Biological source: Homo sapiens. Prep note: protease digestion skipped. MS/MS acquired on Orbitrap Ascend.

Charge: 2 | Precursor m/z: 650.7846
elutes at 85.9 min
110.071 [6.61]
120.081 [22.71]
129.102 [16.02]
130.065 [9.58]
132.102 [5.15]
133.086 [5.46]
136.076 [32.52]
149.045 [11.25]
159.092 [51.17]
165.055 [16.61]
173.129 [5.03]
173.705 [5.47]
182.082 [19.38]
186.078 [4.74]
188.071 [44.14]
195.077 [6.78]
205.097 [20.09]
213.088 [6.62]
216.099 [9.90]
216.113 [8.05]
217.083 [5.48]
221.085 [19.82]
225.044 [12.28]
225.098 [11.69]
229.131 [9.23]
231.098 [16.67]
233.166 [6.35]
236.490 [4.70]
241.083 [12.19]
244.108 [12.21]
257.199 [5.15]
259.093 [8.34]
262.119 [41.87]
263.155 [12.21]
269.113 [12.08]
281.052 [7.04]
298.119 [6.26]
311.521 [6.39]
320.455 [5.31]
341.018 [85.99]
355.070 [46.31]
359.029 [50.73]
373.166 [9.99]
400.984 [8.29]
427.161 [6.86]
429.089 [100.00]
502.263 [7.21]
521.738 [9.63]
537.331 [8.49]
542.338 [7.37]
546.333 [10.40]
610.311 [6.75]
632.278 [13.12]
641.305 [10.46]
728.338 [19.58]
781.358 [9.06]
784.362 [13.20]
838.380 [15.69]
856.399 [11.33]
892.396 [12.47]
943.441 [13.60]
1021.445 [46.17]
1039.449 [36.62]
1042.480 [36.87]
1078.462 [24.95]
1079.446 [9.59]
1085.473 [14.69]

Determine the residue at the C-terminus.
Tryptophan, i.e. W.

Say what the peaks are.
mz,ion
205.097,y1 +W
262.119,y2 +G
641.305,y5 +HIE
728.338,y6 +S
856.399,y7 +Q
1042.480,y8 +W
521.738,y8(2+)
259.093,b2 +EE
1039.449,b8
244.108,y2-H2O
838.380,y7-H2O
241.083,b2-H2O
427.161,b3-H2O
892.396,b7-H2O
1021.445,b8-H2O
1078.462,b9-H2O
1079.446,b9-NH3
231.098,a2
110.071,H immonium
159.092,W immonium

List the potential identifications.
EEWQSHIEGW
Reliability: 0.99